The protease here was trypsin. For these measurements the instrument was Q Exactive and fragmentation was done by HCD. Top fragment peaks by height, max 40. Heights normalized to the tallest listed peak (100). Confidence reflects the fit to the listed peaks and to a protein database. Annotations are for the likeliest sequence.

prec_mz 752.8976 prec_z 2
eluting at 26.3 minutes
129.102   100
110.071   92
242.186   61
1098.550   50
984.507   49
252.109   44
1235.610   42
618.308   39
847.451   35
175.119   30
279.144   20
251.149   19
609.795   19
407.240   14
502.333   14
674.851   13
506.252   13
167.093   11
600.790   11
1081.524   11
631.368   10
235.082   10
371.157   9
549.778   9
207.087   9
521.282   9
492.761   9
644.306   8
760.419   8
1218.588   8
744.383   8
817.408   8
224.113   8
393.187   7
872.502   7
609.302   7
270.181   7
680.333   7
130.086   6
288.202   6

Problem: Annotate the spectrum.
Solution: 110.071 [immonium H]; 129.102 [a1]; 175.119 [y1]; 224.113 [HN-CO internal]; 242.186 [a2]; 251.149 [LH internal]; 252.109 [HN internal]; 270.181 [b2]; 288.202 [y2]; 407.240 [b3]; 492.761 [y8++]; 502.333 [y4]; 521.282 [b4]; 549.778 [y9++]; 600.790 [b10-NH3++]; 609.302 [b10++]; 609.795 [y10-NH3++]; 618.308 [y10++]; 674.851 [y11++]; 744.383 [p-NH3++]; 760.419 [y6]; 847.451 [y7]; 984.507 [y8]; 1081.524 [y9-NH3]; 1098.550 [y9]; 1218.588 [y10-NH3]; 1235.610 [y10]

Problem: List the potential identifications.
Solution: (cam)-VLHNHSEELTLR
Probability: 0.90

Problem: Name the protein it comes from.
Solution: DNA polymerase I (polA, P00582), residues 551 to 562.

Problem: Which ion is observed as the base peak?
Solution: m/z 129.102 is labelled a1, which refers to the first residue (V), charge 1+, minus CO.

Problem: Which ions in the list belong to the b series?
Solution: b2, b3, b4 and b10.